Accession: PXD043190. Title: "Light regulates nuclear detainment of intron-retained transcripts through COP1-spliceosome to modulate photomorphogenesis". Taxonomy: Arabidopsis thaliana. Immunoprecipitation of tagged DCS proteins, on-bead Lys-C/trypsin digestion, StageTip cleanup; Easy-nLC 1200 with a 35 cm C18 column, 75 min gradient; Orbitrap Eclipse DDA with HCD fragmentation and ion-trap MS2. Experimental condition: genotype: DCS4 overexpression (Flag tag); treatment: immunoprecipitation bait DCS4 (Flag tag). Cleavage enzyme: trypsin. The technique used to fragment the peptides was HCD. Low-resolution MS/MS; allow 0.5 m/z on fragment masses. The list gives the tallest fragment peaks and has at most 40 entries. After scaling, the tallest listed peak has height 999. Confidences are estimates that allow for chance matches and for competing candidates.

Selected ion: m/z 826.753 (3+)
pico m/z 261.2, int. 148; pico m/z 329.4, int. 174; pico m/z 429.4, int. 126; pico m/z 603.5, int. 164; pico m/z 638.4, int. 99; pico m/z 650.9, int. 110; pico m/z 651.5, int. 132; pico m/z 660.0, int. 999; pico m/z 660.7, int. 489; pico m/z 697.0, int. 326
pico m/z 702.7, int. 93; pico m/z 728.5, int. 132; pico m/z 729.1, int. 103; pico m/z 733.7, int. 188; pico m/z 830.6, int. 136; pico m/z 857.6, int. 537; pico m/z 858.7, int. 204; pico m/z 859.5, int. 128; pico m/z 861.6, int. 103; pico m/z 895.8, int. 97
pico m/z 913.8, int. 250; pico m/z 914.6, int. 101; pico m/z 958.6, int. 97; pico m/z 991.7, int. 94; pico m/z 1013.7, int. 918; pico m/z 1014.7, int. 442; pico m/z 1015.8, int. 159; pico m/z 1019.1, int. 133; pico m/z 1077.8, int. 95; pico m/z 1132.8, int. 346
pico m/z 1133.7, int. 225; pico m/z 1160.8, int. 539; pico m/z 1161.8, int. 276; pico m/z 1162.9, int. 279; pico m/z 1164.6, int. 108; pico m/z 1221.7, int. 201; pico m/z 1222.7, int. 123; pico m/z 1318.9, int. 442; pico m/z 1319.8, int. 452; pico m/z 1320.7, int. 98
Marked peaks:
429.4: b7++
603.5: y5
660.0: y12++
728.5: b6
733.7: y13++
857.6: b7
858.7: b7 M+1
861.6: y7
1013.7: b9
1014.7: b9 M+1
1077.8: y9
1132.8: a10
1160.8: b10
1161.8: b10 M+1
1164.6: y10
1221.7: y11
1222.7: y11 M+1
1318.9: y12
1319.8: y12 M+1
Best hit: LRVDIMEVGFPGSSEEELETIK
ID confidence: 90%
Chemical formula: C108H176N26O38S
Monoisotopic mass: 2477.2360 Da
Matched intensity: 65%
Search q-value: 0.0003